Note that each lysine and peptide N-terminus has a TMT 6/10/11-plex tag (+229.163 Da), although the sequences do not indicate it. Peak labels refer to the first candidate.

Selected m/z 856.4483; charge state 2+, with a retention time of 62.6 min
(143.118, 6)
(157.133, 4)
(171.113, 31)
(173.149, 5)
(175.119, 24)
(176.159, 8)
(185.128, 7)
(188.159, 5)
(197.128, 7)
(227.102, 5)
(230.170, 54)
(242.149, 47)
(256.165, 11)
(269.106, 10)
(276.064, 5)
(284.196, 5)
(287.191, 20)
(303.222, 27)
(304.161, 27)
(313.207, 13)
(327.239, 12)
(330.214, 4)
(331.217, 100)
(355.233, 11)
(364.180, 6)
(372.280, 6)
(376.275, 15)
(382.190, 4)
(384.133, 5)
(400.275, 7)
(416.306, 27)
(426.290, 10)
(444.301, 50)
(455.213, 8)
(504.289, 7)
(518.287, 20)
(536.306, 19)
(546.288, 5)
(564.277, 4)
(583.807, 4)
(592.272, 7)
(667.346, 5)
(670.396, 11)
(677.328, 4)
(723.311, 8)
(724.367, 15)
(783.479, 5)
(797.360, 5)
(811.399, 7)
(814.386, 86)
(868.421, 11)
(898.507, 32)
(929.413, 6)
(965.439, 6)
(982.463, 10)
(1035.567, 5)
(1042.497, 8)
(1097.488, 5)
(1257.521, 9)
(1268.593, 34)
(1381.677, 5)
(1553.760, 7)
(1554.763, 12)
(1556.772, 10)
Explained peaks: y1 +R at 175.119, y2 +E at 304.161, y4 +LE at 546.288, y5 +M at 677.328, y6 +H at 814.386, y7 +D at 929.413, y8 +L at 1042.497, y10 +PE at 1268.593, y11 +I at 1381.677, b1 +T at 331.217, b2 +I at 444.301, b4 +PE at 670.396, b5 +L at 783.479, b6 +D at 898.507, b7 +H at 1035.567, b7 2+ at 518.287, b8 2+ +M at 583.807, y6-NH3 at 797.360, b2-H2O at 426.290, a1 at 303.222, a2 at 416.306, int(PE) at 227.102, int(HM) at 269.106, int(HML) at 382.190, int(DHM) at 384.133, int(PELD) at 455.213, int(PELDH) at 592.272, int(PELDHM) at 723.311, intact tag at 230.170
First choice: TIPELDHMLEER
Reliability: very strong, 99%
Elemental formula: C71[13C]4H123N18[15N]O24S | Share of listed intensity explained: 62% | Cleavages seen: 9 of 11 | Precursor neutral mass: 1710.882 Da | Residues the ladder does not order: P3-E4, L9-E10

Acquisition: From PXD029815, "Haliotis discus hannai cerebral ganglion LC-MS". The sample derives from Haliotis discus hannai. Sample details: run type: fraction series; material: cerebral ganglion; time of day: 00:00 (group D) and 12:00 (group L) mixed in TMT set. Proteins were cut into peptides with trypsin. Fragmentation was carried out by HCD, with LTQ FT as the instrument.